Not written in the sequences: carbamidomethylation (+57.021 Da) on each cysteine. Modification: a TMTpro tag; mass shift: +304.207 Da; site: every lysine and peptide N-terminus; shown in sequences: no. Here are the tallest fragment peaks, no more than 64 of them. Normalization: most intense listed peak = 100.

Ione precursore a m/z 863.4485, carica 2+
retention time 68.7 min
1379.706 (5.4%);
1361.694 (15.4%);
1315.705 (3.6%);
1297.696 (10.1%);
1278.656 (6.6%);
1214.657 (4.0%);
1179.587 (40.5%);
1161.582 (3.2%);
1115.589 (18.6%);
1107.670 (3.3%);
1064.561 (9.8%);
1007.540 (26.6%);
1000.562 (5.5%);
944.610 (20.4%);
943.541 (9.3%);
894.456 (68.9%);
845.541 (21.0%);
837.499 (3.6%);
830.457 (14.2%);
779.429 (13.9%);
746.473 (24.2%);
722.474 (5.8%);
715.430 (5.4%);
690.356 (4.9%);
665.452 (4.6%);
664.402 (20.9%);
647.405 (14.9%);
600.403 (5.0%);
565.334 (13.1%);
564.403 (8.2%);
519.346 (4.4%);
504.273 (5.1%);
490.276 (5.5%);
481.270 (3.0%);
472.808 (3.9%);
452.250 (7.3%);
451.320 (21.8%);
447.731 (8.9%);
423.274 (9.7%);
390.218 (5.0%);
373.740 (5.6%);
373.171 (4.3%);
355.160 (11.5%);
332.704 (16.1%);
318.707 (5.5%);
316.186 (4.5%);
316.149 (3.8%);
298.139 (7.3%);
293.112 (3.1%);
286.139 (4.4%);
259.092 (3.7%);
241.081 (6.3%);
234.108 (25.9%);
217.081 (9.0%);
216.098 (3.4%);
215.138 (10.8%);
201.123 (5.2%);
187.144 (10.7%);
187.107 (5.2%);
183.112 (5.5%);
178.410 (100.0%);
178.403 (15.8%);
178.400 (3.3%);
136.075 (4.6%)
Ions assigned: 216.10 y2-H2O+ | 217.08 y2-NH3+ | 234.11 y2+ | 286.14 internal-DIG | 298.14 internal-DVT-H2O | 316.15 internal-DVT | 316.19 internal-TIT | 373.17 internal-GDVT | 452.25 b1+ | 565.33 b2+ | 600.40 b3-CH4SO+ | 664.40 b3+ | 715.43 b4-CH4SO+ | 779.43 b4+ | 830.46 b5-CH4SO+ | 894.46 b5+ | 943.54 b6-CH4SO+ | 1000.56 b7-CH4SO+ | 1007.54 b6+ | 1064.56 b7+ | 1115.59 b8-CH4SO+ | 1179.59 b8+ | 1214.66 b9-CH4SO+ | 1278.66 b9+ | 1315.71 b10-CH4SO+ | 1361.69 b10-H2O+ | 1379.71 b10+
Interpretation: M[Oxidation]LVDDIGDVTITN, 99%
Modified residues: oxidation on M1
Elemental formula: C67[13C]7H125N15[15N]2O27S
Calculated monoisotopic mass: 1724.8827 Da
Precursor mass error: -0.2 ppm
Cleavages seen: 11 of 12
Peptide ends: one end was not made by the enzyme
Order not shown by the fragments: T12-N13

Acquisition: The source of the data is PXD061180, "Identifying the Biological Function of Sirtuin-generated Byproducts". The biological material was derived from Homo sapiens. Peptides were produced with trypsin as the protease. The measurements used Orbitrap Fusion Lumos as the mass spectrometer and HCD for fragmentation.